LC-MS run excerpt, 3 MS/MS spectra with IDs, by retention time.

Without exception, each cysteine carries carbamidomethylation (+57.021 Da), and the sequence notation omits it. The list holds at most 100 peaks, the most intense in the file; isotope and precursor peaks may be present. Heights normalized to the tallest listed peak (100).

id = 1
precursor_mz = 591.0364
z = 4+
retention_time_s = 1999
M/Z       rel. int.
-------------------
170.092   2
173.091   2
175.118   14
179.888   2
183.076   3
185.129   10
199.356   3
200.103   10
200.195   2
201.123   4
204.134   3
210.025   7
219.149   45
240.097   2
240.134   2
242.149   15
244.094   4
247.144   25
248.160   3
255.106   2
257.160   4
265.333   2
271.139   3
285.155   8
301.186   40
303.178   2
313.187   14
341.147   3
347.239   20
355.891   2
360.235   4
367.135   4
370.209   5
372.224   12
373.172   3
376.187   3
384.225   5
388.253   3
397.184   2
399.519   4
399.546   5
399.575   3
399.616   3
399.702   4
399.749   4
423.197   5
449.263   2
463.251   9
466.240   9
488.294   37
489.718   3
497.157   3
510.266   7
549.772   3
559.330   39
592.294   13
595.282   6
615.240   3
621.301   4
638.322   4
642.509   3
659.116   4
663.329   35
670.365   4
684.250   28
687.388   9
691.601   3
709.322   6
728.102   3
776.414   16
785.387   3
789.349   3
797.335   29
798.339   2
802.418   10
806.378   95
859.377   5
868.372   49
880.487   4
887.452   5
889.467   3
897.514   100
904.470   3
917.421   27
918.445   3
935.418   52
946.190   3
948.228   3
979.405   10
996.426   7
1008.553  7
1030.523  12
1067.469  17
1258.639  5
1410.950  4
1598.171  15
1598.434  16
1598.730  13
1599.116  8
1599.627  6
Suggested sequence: GSGGTGTDVNEKDILDDQAGAGKR
Estimated probability: 0.90
Precursor neutral mass: 2360.116 Da
Order not shown by the fragments: G1-K12, D13-I14, L15-D16, G20-A21, G22-K23
Interpreted peaks: 175.118 is y1, 360.235 is y3, 488.294 is y5, 559.330 is y6, 615.240 is b8-H2O, 670.365 is y7-NH3, 687.388 is y7, 785.387 is y8-NH3, 802.418 is y8, 1030.523 is y10, 1258.639 is y12

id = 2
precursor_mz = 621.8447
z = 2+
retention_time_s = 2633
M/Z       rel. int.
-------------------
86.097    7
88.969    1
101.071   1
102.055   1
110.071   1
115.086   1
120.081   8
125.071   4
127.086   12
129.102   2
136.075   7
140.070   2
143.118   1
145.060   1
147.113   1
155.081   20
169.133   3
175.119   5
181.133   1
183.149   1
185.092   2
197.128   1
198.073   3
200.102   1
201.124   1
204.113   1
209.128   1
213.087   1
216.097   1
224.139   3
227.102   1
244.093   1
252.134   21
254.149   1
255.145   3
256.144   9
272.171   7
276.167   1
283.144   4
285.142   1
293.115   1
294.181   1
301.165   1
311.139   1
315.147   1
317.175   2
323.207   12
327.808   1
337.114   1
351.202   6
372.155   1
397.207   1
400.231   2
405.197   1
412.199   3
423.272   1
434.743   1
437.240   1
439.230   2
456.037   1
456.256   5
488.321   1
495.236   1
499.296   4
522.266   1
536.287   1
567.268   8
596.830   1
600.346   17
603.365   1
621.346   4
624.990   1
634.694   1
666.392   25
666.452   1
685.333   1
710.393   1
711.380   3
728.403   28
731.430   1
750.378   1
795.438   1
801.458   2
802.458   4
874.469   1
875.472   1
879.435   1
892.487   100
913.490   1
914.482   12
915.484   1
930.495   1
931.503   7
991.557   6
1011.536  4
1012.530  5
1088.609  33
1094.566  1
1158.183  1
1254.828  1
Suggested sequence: GPPVPEPIPSPR
Estimated probability: 0.99
Source protein: Putative rna binding motif protein 4,lark (G4V7B4)
Precursor neutral mass: 1241.675 Da
Order not shown by the fragments: G1-P2, P7-I8, P9-S10
Interpreted peaks: 86.097 is imm L/I, 102.055 is imm E, 127.086 is a2, 155.081 is b2, 169.133 is PV-CO internal, 175.119 is y1, 185.092 is PS internal, 197.128 is PV internal, 224.139 is a3, 227.102 is PE internal, 252.134 is b3, 255.145 is y2-NH3, 272.171 is y2, 294.181 is PPV internal, 323.207 is a4, 351.202 is b4, 437.240 is PEPI internal, 439.230 is y4-NH3, 456.256 is y4, 666.392 is y6, 795.438 is y7, 874.469 is y8-H2O, 875.472 is y8-H2O M+1, 892.487 is y8, 991.557 is y9, 1088.609 is y10

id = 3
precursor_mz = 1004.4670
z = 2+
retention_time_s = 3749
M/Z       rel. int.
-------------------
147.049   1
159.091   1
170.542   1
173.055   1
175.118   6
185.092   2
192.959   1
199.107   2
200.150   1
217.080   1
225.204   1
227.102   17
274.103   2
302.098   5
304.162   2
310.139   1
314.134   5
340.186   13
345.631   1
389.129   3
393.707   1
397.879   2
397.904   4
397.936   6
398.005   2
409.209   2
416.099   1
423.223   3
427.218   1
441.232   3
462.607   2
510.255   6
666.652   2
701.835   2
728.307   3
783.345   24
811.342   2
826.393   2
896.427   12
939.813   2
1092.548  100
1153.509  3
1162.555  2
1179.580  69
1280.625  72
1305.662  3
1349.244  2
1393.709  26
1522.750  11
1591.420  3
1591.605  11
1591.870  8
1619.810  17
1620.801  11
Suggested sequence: DGESPELTSPVLGYCVER
Estimated probability: 0.99
Source protein: Titin (A0A5K4F423)
Precursor neutral mass: 2006.919 Da
Order not shown by the fragments: D1-G2, P10-V11, G13-V16
Interpreted peaks: 173.055 is b2, 175.118 is y1, 185.092 is SP internal, 199.107 is PE-CO internal, 217.080 is ES internal, 227.102 is PE internal, 274.103 is a3, 302.098 is b3, 304.162 is y2, 314.134 is ESP internal, 340.186 is PEL internal, 389.129 is b4, 427.218 is SPEL internal, 441.232 is PELT internal, 728.307 is b7, 783.345 is y6, 811.342 is b8-H2O, 896.427 is y7, 1092.548 is y9, 1162.555 is y10-NH3, 1179.580 is y10, 1280.625 is y11, 1393.709 is y12, 1522.750 is y13, 1619.810 is y14, 1620.801 is y14 M+1

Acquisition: Sample species: Schistosoma mansoni. Sample details: material: esophageal fragment of adult worm; time: adult, 45 days after mouse infection. Digestion of the proteins employed trypsin. MS used: Q Exactive HF.